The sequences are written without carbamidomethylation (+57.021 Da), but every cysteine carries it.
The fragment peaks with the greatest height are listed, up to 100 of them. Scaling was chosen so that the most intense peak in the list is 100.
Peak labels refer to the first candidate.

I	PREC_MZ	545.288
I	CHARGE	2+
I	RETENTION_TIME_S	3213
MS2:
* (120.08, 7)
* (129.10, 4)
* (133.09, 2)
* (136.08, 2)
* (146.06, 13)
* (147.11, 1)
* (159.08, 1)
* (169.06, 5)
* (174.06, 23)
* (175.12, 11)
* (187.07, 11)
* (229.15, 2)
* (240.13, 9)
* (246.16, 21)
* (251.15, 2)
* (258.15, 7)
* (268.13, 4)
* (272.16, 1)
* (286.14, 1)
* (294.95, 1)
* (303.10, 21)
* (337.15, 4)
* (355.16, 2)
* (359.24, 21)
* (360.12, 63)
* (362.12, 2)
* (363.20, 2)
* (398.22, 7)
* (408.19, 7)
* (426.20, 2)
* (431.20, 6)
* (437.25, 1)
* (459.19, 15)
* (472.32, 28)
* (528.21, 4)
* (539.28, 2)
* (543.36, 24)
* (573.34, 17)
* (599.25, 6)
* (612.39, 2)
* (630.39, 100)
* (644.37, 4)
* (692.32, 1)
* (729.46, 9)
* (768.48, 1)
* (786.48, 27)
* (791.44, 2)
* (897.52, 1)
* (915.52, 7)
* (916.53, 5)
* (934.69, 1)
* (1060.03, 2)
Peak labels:
* 175.12 = y(1)
* 246.16 = y(2)
* 359.24 = y(3)
* 472.32 = y(4)
* 543.36 = y(5)
* 630.39 = y(6)
* 729.46 = y(7)
* 786.48 = y(8)
* 612.39 = y(6)-H2O
* 768.48 = y(8)-H2O
* 897.52 = y(9)-H2O
* 159.08 = internal-SA
* 169.06 = internal-EG-H2O
* 187.07 = internal-EG
* 240.13 = internal-VSA-H2O
* 258.15 = internal-VSA
* 268.13 = internal-EGV-H2O
* 272.16 = internal-SAL
* 286.14 = internal-EGV
Proposed sequence: [+43.0058]-MEGVSALLAR
Chance of being right: 0.99
Could also be: none
Calculated monoisotopic mass: 1088.5648 Da
Measured neutral mass: 1088.561 Da
Residues whose order the peaks leave open: M1-E2

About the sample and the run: The origin of the sample is Homo sapiens. enzyme=trypsin. Fragmentation mode: HCD.